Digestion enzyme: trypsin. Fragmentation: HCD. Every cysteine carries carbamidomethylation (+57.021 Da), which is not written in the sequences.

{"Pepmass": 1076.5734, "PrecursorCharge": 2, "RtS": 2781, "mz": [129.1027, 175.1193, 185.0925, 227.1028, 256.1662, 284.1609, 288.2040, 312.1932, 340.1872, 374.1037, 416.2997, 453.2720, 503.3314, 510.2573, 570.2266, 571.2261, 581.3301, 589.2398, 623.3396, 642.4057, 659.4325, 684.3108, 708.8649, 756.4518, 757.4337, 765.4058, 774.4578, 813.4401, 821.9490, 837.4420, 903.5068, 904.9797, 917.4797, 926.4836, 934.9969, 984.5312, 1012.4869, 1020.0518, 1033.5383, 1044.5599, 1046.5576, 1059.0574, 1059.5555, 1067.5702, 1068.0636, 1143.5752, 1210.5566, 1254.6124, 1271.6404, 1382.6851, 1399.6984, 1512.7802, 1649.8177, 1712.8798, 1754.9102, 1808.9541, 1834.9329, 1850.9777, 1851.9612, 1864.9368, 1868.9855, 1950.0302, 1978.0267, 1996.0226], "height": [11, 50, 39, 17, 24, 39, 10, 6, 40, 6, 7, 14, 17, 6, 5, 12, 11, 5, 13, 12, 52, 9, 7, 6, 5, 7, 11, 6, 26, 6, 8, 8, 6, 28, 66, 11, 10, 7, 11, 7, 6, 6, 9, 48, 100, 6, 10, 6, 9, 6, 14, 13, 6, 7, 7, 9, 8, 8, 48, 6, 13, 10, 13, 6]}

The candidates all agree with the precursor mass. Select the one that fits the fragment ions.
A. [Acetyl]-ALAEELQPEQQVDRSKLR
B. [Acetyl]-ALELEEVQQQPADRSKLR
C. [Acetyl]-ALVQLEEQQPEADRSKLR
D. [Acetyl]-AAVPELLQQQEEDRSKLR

Candidate D, [Acetyl]-AAVPELLQQQEEDRSKLR.

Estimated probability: 99%
Fragment annotation:
* 175.1193 = y1
* 288.2040 = y2
* 416.2997 = y3
* 503.3314 = y4
* 659.4325 = y5
* 774.4578 = y6
* 903.5068 = y7
* 708.8649 = y11^2
* 765.4058 = y12^2
* 821.9490 = y13^2
* 1868.9855 = y15
* 934.9969 = y15^2
* 984.5312 = y16^2
* 1020.0518 = y17^2
* 185.0925 = b2
* 284.1609 = b3
* 510.2573 = b5
* 623.3396 = b6
* 1649.8177 = b14
* 1864.9368 = b16
* 1978.0267 = b17
* 642.4057 = y5-NH3
* 756.4518 = y6-H2O
* 757.4337 = y6-NH3
* 1143.5752 = y9-NH3
* 1271.6404 = y10-NH3
* 1399.6984 = y11-NH3
* 1512.7802 = y12-NH3
* 813.4401 = y13-NH3^2
* 1754.9102 = y14-NH3
* 1850.9777 = y15-H2O
* 1851.9612 = y15-NH3
* 926.4836 = y15-NH3^2
* 1950.0302 = y16-H2O
* 256.1662 = a3
* 1067.5702 = prec-H2O^2
* 1068.0636 = prec-NH3^2
* 227.1028 = int(PE)
* 340.1872 = int(PEL)
* 453.2720 = int(PELL)
* 581.3301 = int(PELLQ)